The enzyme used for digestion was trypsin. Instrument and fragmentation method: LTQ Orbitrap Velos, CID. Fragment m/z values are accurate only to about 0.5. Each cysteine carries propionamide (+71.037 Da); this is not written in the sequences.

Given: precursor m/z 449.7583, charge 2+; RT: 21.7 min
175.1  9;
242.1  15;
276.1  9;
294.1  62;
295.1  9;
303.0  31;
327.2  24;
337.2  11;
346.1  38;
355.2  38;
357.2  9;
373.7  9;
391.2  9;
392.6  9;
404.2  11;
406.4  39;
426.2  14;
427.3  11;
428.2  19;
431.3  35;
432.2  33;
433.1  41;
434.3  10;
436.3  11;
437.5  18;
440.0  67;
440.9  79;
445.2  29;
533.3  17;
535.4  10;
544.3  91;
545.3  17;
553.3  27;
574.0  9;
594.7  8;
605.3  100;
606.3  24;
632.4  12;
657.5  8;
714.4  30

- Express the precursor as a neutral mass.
  Neutral mass: 897.502 Da; formula: (m/z − 1.00728) × 2.

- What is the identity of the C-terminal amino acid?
  Arginine (R).

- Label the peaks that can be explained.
  175.1 = y1+ | 242.1 = b3+ | 327.2 = a4+ | 337.2 = b4-H2O+ | 346.1 = y3+ | 355.2 = b4+ | 406.4 = y8++ | 428.2 = y4-NH3+ | 436.3 = b5-H2O+ | 440.9 = prec-H2O++ | 445.2 = y4+ | 535.4 = b6-H2O+ | 544.3 = y5+ | 545.3 = y5+ isotope | 553.3 = b6+ | 657.5 = y6+ | 714.4 = y7+

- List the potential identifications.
  #1 SPGLVVGNR - 0.99